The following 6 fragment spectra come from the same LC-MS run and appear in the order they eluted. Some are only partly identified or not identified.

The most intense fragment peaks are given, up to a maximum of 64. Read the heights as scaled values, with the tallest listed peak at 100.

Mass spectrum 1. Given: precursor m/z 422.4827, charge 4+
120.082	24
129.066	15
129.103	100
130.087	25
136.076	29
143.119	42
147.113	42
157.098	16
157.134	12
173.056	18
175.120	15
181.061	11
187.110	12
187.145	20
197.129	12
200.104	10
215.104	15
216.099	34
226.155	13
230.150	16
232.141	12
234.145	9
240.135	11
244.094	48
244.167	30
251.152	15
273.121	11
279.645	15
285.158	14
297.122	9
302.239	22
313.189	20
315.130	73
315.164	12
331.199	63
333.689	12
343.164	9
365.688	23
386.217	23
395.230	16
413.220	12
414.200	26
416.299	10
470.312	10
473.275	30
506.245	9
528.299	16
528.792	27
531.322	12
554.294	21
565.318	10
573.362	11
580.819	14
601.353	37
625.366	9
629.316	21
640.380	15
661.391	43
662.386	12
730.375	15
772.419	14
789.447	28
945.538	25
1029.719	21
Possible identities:
* VN[Deamidated]GAAISQGVQTTKPSK (firm, 98%)
Ion assignments:
120.082	24	?
129.066	15	?
129.103	100	y1-H2O+
130.087	25	y1-NH3+
136.076	29	?
143.119	42	?
147.113	42	y1+
157.098	16	y3-H2O++
157.134	12	?
173.056	18	?
175.120	15	?
181.061	11	?
187.110	12	a2+
187.145	20	?
197.129	12	?
200.104	10	internal GAA
215.104	15	b2+
216.099	34	?
226.155	13	?
230.150	16	y4++
232.141	12	?
234.145	9	y2+
240.135	11	?
244.094	48	internal N[Deamidated]GA
244.167	30	?
251.152	15	?
273.121	11	internal SQG
279.645	15	?
285.158	14	internal QGV
297.122	9	?
302.239	22	?
313.189	20	y3-H2O+
315.130	73	internal N[Deamidated]GAA
315.164	12	?
331.199	63	y3+
333.689	12	?
343.164	9	b4+
365.688	23	?
386.217	23	y7-H2O++
395.230	16	y7++
413.220	12	?
414.200	26	b5+
416.299	10	?
470.312	10	?
473.275	30	y9++
506.245	9	?
528.299	16	y10-H2O++
528.792	27	y10-NH3++
531.322	12	?
554.294	21	?
565.318	10	?
573.362	11	?
580.819	14	y11++
601.353	37	?
625.366	9	?
629.316	21	?
640.380	15	?
661.391	43	y6+
662.386	12	?
730.375	15	?
772.419	14	y7-NH3+
789.447	28	y7+
945.538	25	y9+
1029.719	21	?

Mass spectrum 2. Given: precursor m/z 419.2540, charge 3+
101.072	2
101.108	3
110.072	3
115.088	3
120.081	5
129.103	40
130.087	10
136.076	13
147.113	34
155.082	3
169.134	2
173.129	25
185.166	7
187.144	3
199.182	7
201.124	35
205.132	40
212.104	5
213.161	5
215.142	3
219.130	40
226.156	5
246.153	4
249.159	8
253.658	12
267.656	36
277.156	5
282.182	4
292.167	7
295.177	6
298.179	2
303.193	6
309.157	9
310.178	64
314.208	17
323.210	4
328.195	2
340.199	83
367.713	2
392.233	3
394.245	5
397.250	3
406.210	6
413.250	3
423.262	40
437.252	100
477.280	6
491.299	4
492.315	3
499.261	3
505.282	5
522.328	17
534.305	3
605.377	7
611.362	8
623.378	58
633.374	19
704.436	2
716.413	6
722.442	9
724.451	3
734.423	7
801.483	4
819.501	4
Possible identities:
* KPGGPPVTVIYK (firm, 99%)
Ion assignments:
101.072	2	?
101.108	3	a1+
110.072	3	?
115.088	3	?
120.081	5	?
129.103	40	y1-H2O+
130.087	10	y1-NH3+
136.076	13	imm(Y)
147.113	34	y1+
155.082	3	internal PG
169.134	2	?
173.129	25	internal VT-CO
185.166	7	internal VI-CO
187.144	3	?
199.182	7	?
201.124	35	internal VT
205.132	40	?
212.104	5	internal PGG
213.161	5	internal VI
215.142	3	?
219.130	40	b5++
226.156	5	b2+
246.153	4	?
249.159	8	internal IY-CO
253.658	12	?
267.656	36	b6++
277.156	5	internal IY
282.182	4	?
292.167	7	y2-H2O+
295.177	6	?
298.179	2	internal PVT
303.193	6	?
309.157	9	internal PGGP
310.178	64	y2+
314.208	17	internal TVI
323.210	4	?
328.195	2	?
340.199	83	b4+
367.713	2	b8++
392.233	3	?
394.245	5	?
397.250	3	?
406.210	6	internal PGGPP
413.250	3	parent-H2O+++
423.262	40	y3+
437.252	100	b5+
477.280	6	?
491.299	4	?
492.315	3	?
499.261	3	?
505.282	5	internal PGGPPV
522.328	17	y4+
534.305	3	b6+
605.377	7	a7+
611.362	8	?
623.378	58	y5+
633.374	19	b7+
704.436	2	y6-H2O+
716.413	6	b8-H2O+
722.442	9	y6+
724.451	3	?
734.423	7	b8+
801.483	4	y7-H2O+
819.501	4	y7+

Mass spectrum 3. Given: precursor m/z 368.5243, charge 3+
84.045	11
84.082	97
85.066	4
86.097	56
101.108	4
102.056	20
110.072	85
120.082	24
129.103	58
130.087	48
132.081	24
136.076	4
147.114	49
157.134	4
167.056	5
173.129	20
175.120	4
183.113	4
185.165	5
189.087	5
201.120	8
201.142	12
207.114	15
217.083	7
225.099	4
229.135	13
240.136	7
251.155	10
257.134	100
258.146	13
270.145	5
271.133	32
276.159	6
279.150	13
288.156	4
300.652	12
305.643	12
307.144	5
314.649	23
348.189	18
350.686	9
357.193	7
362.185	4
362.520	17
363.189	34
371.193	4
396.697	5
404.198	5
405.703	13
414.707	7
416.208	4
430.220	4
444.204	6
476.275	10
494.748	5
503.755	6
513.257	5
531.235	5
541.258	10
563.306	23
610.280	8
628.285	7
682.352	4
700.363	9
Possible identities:
* KSEGTPNQNK isolated at M+1 (speculative, 20%)
* PLMRSDQEK (speculative, 10%)
Ion assignments, assuming the first:
84.045	11	imm(E-H2O)
84.082	97	imm(K-NH3)
85.066	4	?
86.097	56	?
101.108	4	a1+
102.056	20	imm(E)
110.072	85	?
120.082	24	?
129.103	58	y1-H2O+
130.087	48	y1-NH3+
132.081	24	?
136.076	4	?
147.114	49	y1+
157.134	4	?
167.056	5	?
173.129	20	?
175.120	4	?
183.113	4	?
185.165	5	?
189.087	5	?
201.120	8	?
201.142	12	?
207.114	15	?
217.083	7	?
225.099	4	?
229.135	13	?
240.136	7	?
251.155	10	?
257.134	100	?
258.146	13	?
270.145	5	?
271.133	32	?
276.159	6	?
279.150	13	?
288.156	4	?
300.652	12	b6++
305.643	12	?
307.144	5	?
314.649	23	?
348.189	18	?
350.686	9	?
357.193	7	?
362.185	4	parent-H2O+++
362.520	17	parent-H2O+++ M+1
363.189	34	?
371.193	4	?
396.697	5	?
404.198	5	?
405.703	13	?
414.707	7	?
416.208	4	?
430.220	4	?
444.204	6	?
476.275	10	?
494.748	5	?
503.755	6	?
513.257	5	?
531.235	5	?
541.258	10	?
563.306	23	?
610.280	8	?
628.285	7	?
682.352	4	?
700.363	9	?

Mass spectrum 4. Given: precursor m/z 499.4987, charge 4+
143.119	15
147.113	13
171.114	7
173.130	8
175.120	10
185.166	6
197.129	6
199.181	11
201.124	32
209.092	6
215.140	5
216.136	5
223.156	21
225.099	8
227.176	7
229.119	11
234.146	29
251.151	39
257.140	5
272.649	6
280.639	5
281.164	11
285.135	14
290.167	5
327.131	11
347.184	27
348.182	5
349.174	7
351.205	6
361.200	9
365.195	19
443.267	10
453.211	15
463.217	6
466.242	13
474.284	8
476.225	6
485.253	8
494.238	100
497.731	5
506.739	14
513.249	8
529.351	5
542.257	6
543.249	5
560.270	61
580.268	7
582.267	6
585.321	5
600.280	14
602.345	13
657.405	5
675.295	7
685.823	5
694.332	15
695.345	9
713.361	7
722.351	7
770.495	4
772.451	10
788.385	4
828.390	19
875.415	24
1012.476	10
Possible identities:
* HLNEIDLFHSIDPNDSK isolated at M+1 (firm, 99%)
Ion assignments:
143.119	15	?
147.113	13	y1+
171.114	7	?
173.130	8	internal SI-CO
175.120	10	?
185.166	6	?
197.129	6	?
199.181	11	?
201.124	32	internal SI
209.092	6	?
215.140	5	?
216.136	5	y2-H2O+
223.156	21	a2+
225.099	8	internal HS
227.176	7	?
229.119	11	internal ID
234.146	29	y2+
251.151	39	b2+
257.140	5	internal FH-CO
272.649	6	?
280.639	5	y5++
281.164	11	?
285.135	14	internal FH
290.167	5	?
327.131	11	internal DPN
347.184	27	b3-H2O+
348.182	5	?
349.174	7	y3+
351.205	6	?
361.200	9	?
365.195	19	b3+
443.267	10	?
453.211	15	internal HSID
463.217	6	y4+
466.242	13	a4+
474.284	8	?
476.225	6	b4-H2O+
485.253	8	internal LFHS
494.238	100	b4+
497.731	5	y9-H2O++
506.739	14	y9++
513.249	8	internal DLFH
529.351	5	?
542.257	6	y5-H2O+
543.249	5	y5-NH3+
560.270	61	y5+
580.268	7	?
582.267	6	?
585.321	5	?
600.280	14	?
602.345	13	?
657.405	5	?
675.295	7	y6+
685.823	5	y12-NH3++
694.332	15	y12++
695.345	9	?
713.361	7	?
722.351	7	b6+
770.495	4	?
772.451	10	?
788.385	4	y7+
828.390	19	?
875.415	24	y8+
1012.476	10	y9+

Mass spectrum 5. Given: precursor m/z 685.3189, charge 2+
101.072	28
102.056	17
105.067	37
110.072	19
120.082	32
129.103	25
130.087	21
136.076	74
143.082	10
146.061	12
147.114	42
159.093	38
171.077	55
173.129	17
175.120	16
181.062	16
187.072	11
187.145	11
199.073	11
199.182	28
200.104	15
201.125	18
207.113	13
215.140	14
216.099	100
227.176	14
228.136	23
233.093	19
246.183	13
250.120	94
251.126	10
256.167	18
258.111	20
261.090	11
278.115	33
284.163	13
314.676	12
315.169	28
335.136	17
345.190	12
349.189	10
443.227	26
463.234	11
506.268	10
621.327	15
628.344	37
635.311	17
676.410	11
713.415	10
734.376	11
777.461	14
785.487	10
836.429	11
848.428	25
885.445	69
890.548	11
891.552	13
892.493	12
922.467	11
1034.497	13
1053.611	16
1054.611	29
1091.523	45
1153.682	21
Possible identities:
* NYGWNVEEMVK isolated at M+1 (firm, 99%)
Ion assignments:
101.072	28	?
102.056	17	imm(E)
105.067	37	?
110.072	19	?
120.082	32	?
129.103	25	y1-H2O+
130.087	21	y1-NH3+
136.076	74	imm(Y)
143.082	10	?
146.061	12	?
147.114	42	y1+
159.093	38	imm(W)
171.077	55	?
173.129	17	?
175.120	16	?
181.062	16	?
187.072	11	?
187.145	11	?
199.073	11	?
199.182	28	?
200.104	15	?
201.125	18	?
207.113	13	?
215.140	14	?
216.099	100	?
227.176	14	?
228.136	23	?
233.093	19	?
246.183	13	y2+
250.120	94	a2+
251.126	10	?
256.167	18	?
258.111	20	?
261.090	11	b2-NH3+
278.115	33	b2+
284.163	13	?
314.676	12	?
315.169	28	?
335.136	17	b3+
345.190	12	?
349.189	10	?
443.227	26	?
463.234	11	?
506.268	10	y4+
621.327	15	?
628.344	37	?
635.311	17	y5+
676.410	11	?
713.415	10	?
734.376	11	y6+
777.461	14	?
785.487	10	?
836.429	11	?
848.428	25	y7+
885.445	69	?
890.548	11	?
891.552	13	?
892.493	12	?
922.467	11	?
1034.497	13	y8+
1053.611	16	?
1054.611	29	?
1091.523	45	y9+
1153.682	21	?

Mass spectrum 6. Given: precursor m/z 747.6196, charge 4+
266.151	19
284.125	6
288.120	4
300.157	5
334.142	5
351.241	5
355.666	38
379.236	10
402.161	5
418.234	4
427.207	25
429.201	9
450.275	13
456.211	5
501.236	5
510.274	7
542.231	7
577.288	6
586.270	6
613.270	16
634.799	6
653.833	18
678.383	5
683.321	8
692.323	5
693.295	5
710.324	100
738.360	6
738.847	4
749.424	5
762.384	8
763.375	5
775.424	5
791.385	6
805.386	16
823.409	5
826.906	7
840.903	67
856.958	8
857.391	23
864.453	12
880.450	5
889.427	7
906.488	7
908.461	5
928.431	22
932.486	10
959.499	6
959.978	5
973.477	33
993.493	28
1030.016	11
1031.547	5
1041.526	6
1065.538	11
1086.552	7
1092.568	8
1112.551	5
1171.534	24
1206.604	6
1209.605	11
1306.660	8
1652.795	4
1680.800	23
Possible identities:
* GEFFNPAHRDPPPFAPPALAFPADHDR isolated at M+1 (firm, 99%)
Ion assignments:
266.151	19	internal APP
284.125	6	internal PAD
288.120	4	?
300.157	5	?
334.142	5	b3+
351.241	5	?
355.666	38	y6++
379.236	10	internal PPAL
402.161	5	?
418.234	4	?
427.207	25	y3+
429.201	9	y7++
450.275	13	internal PPALA
456.211	5	y8-NH3++
501.236	5	?
510.274	7	internal PPPFA
542.231	7	y4+
577.288	6	internal PAHRD
586.270	6	b10++
613.270	16	y5+
634.799	6	b11++
653.833	18	y12++
678.383	5	?
683.321	8	b12++
692.323	5	?
693.295	5	y6-NH3+
710.324	100	y6+
738.360	6	?
738.847	4	?
749.424	5	?
762.384	8	?
763.375	5	?
775.424	5	?
791.385	6	?
805.386	16	b14++
823.409	5	?
826.906	7	?
840.903	67	b15++
856.958	8	?
857.391	23	y7+
864.453	12	?
880.450	5	?
889.427	7	b16++
906.488	7	?
908.461	5	y17++
928.431	22	y8+
932.486	10	?
959.499	6	?
959.978	5	?
973.477	33	b18++
993.493	28	?
1030.016	11	b19++
1031.547	5	?
1041.526	6	y9+
1065.538	11	b20++
1086.552	7	?
1092.568	8	?
1112.551	5	y10+
1171.534	24	b10+
1206.604	6	?
1209.605	11	y11+
1306.660	8	y12+
1652.795	4	a15+
1680.800	23	b15+

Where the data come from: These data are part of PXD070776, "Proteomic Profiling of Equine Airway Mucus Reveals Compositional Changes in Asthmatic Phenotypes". The origin of the sample is Equus caballus. The study asks how the protein composition of airway mucus changes in equine asthma. Mucus was isolated from bronchoalveolar lavage fluid of healthy horses and of horses with mild to moderate or severe asthma, mostly in technical triplicate, and quantified by label-free proteomics. Alcian Blue precipitation of mucus from cell-free BALF, resolubilisation, dialysis, FASP with Lys-C/trypsin digestion, C18 StageTip desalting; nano-LC (PepMap C18, 50 cm) on Q Exactive HF, data-dependent top-15, label-free quantification. The sample: material: airway mucus from bronchoalveolar lavage fluid; extract: Alcian Blue precipitated mucus pellet, FASP tryptic digest. Digestion protease: trypsin. The fragmentation method was HCD, and the measurements were made on Q Exactive HF.